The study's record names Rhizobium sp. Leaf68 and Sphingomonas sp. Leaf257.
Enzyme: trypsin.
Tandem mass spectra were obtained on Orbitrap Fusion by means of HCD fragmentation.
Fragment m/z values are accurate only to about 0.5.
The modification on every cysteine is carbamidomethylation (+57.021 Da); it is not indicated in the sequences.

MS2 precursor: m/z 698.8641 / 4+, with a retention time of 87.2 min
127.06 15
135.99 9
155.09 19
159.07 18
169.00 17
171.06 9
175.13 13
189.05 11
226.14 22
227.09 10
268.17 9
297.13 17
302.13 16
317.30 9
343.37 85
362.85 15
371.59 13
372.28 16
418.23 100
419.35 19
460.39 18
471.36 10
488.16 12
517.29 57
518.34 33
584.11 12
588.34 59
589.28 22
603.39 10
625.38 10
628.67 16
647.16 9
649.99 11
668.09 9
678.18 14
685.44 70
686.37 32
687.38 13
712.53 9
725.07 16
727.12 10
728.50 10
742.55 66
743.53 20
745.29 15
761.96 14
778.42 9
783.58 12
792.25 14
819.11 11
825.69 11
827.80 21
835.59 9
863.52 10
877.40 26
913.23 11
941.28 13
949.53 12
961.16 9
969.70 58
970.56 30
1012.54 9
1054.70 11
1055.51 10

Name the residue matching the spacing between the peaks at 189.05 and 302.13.
The step is 113.08; leucine or isoleucine (L/I) has residue mass 113.08 and matches it.

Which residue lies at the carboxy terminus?
Arginine [R].

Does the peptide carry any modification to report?
No, nothing to report.

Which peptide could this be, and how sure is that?
MGLWDAAMIKDNHVAVAGGIGPAVTAAR 99%

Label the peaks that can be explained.
418.23  y4
343.37  y7²⁺
685.44  y7
742.55  y8 or b13²⁺
588.34  y6
969.70  b19²⁺
517.29  y5
686.37  y7+i
877.40  b16²⁺
589.28  y6+i
419.35  y4+i
159.07  imm(W)
302.13  b3
745.29  b7
175.13  y1
941.28  b18²⁺
488.16  b4
1054.70  b21²⁺
189.05  b2
317.30  y3
171.06  b2-H2O

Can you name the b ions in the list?
b2, b3, b4, b7, b16, b18, b19 and b21.